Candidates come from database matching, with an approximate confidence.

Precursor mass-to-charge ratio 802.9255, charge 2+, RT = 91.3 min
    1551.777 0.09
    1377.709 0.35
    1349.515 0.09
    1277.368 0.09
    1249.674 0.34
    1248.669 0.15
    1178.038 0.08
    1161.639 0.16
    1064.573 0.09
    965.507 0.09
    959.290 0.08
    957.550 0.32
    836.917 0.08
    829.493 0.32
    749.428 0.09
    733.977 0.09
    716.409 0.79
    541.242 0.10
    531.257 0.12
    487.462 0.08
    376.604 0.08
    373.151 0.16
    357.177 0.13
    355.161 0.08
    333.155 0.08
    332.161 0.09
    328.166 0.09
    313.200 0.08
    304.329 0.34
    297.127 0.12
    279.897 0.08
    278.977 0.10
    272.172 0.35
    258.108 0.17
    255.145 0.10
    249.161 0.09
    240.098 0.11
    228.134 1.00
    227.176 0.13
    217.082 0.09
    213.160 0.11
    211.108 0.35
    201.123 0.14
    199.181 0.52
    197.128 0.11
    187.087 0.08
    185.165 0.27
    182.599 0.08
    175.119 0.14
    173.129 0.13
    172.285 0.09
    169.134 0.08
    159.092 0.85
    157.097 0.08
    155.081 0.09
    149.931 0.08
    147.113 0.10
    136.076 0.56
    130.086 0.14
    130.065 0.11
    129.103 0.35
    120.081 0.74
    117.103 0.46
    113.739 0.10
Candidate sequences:
#1 VQESGFQLPSFLPR - very strong
PTMs: none; Chemical formula: C74H113N19O21; Monoisotopic mass: 1603.8358 Da; Explained intensity: 40%; Backbone bonds with an ion: 8 of 13; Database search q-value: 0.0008; Residues whose order the peaks leave open: V1-Q2, G5-F6, P9-L12
Fragment ions:
* 120.081 = F immonium
* 175.119 = y1
* 211.108 = b2-NH3
* 228.134 = b2
* 255.145 = y2-NH3
* 272.172 = y2
* 332.161 = internal PSF
* 333.155 = internal GFQ
* 357.177 = b3
* 716.409 = y6
* 829.493 = y7
* 957.550 = y8
* 1161.639 = y10
* 1248.669 = y11
* 1377.709 = y12

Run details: The protein sample was treated with trypsin for digestion. The spectra were recorded on Q Exactive.